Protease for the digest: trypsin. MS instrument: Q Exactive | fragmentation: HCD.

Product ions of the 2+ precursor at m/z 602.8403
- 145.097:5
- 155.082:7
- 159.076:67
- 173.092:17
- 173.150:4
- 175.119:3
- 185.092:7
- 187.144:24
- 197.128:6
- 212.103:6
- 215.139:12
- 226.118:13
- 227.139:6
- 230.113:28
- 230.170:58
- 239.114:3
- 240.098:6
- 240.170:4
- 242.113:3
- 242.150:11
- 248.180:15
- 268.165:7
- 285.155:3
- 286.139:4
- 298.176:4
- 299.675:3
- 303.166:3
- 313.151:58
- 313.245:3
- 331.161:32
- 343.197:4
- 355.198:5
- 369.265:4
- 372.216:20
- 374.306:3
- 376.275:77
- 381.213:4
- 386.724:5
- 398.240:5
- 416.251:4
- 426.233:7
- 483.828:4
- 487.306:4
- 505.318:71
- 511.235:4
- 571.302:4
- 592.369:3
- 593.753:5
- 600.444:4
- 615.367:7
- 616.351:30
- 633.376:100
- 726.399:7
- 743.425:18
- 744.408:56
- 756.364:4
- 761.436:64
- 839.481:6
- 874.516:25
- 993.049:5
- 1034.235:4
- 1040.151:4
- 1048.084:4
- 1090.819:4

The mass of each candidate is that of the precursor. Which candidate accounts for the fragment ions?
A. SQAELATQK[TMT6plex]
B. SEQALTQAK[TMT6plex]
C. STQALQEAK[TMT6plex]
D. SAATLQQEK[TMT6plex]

D
The b and y ion matches total 1 for A, 1 for B, 1 for C and 8 for D.

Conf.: very strong
Fragment ions: 145.097 AT-CO internal, 155.082 AT-H2O internal, 159.076 b2+, 173.092 AT internal, 187.144 TL-CO internal, 197.128 TL-H2O internal, 212.103 b3-H2O+, 215.139 TL internal, 230.113 b3+, 230.170 cleaved tag, 242.150 LQ internal, 303.166 a4+, 313.151 b4-H2O+, 331.161 b4+, 343.197 TLQ internal, 372.216 y4-H2O++, 376.275 y1+, 426.233 b5-H2O+, 487.306 y2-H2O+, 505.318 y2+, 615.367 y3-H2O+, 616.351 y3-NH3+, 633.376 y3+, 743.425 y4-H2O+, 744.408 y4-NH3+, 761.436 y4+, 874.516 y5+